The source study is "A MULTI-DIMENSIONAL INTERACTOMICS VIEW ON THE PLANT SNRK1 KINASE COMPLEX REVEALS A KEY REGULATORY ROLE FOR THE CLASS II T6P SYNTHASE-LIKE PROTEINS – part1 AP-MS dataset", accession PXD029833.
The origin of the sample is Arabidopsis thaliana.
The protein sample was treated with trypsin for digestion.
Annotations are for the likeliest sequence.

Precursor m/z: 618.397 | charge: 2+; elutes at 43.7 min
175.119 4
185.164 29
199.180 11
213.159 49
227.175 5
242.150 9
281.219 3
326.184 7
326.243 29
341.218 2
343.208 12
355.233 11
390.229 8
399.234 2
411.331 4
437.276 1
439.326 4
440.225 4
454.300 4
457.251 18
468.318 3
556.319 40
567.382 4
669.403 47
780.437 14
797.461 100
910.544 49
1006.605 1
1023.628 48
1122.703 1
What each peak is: 175.119 = y1, 185.164 = a2, 199.180 = internal-LI-CO, 213.159 = b2, 227.175 = internal-LI, 242.150 = internal-IQ, 326.184 = y3-NH3, 326.243 = b3, 341.218 = internal-QIV, 343.208 = y3, 355.233 = internal-LIQ, 399.234 = y7²⁺, 411.331 = a4, 439.326 = b4, 440.225 = y4-NH3, 454.300 = internal-VLIQ, 457.251 = y4, 468.318 = internal-LIQI, 556.319 = y5, 567.382 = b5, 669.403 = y6, 780.437 = y7-NH3, 797.461 = y7, 910.544 = y8, 1006.605 = y9-NH3, 1023.628 = y9, 1122.703 = y10
Peptide: IVLIQIVNPAR (50%); or LVLIQIVNPAR (50%)